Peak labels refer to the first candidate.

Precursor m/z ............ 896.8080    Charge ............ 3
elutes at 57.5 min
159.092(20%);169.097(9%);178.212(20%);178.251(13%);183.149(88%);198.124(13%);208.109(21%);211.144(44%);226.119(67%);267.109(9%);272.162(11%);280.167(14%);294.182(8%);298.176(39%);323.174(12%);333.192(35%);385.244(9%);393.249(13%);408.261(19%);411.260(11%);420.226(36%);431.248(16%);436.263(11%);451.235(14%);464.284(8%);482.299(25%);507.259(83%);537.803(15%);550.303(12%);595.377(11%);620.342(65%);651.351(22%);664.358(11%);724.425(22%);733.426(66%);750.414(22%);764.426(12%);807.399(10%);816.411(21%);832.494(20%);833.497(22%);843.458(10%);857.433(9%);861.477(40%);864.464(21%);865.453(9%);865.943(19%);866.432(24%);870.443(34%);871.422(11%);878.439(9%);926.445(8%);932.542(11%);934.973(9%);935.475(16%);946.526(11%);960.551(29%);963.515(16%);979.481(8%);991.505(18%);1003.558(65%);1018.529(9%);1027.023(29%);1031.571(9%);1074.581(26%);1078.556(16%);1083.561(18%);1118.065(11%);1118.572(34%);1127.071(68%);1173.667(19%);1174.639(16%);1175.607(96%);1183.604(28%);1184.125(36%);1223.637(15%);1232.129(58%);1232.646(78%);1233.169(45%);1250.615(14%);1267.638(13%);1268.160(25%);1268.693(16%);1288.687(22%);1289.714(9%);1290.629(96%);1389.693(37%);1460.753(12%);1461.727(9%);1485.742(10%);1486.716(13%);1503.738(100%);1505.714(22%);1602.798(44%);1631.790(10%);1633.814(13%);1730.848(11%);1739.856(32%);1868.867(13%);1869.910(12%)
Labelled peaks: 159.092 = imm(W), 169.097 = int. PA, 183.149 = int. PL-CO, 198.124 = a3, 208.109 = b3-H2O, 211.144 = int. PL, 226.119 = b3, 267.109 = int. EH, 272.162 = int. SLA, 280.167 = int. PLS-H2O, 298.176 = int. PLS, 323.174 = b4, 333.192 = y2, 385.244 = int. LSLA, 408.261 = a5, 411.260 = int. PLSL, 420.226 = y3, 436.263 = b5, 482.299 = int. PLSLA, 507.259 = y4, 620.342 = y5, 733.426 = y6, 832.494 = y7, 870.443 = y16²⁺, 926.445 = y17-NH3²⁺, 934.973 = y17²⁺, 935.475 = y17²⁺ isotope, 946.526 = y8, 991.505 = y18²⁺, 1003.558 = y9, 1027.023 = y19²⁺, 1083.561 = y20²⁺, 1118.065 = y21-H2O²⁺, 1118.572 = y10, 1127.071 = y21²⁺, 1175.607 = y11, 1183.604 = y22²⁺, 1223.637 = y23-NH3²⁺, 1232.129 = y23²⁺, 1290.629 = y12, 1389.693 = y13, 1485.742 = y14-H2O, 1486.716 = y14-NH3, 1503.738 = y14, 1602.798 = y15, 1739.856 = y16
Suggested sequence: GPAPLSLALEHVNVDGDGNVLLSSWK [very high, 99%]
Mods: none | Elemental formula: C120H190N32O38 | Theoretical neutral mass: 2687.3919 Da | Matched intensity: 62% | Bond coverage: 22 of 25 | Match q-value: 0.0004

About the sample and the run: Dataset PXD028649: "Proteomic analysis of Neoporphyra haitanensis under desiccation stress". organism=Pyropia haitanensis. The sample: material: thalli; treatment: desiccation to 5% relative water content. Protease for the digest: trypsin. Acquisition details: instrument Orbitrap Fusion Lumos, fragmentation HCD.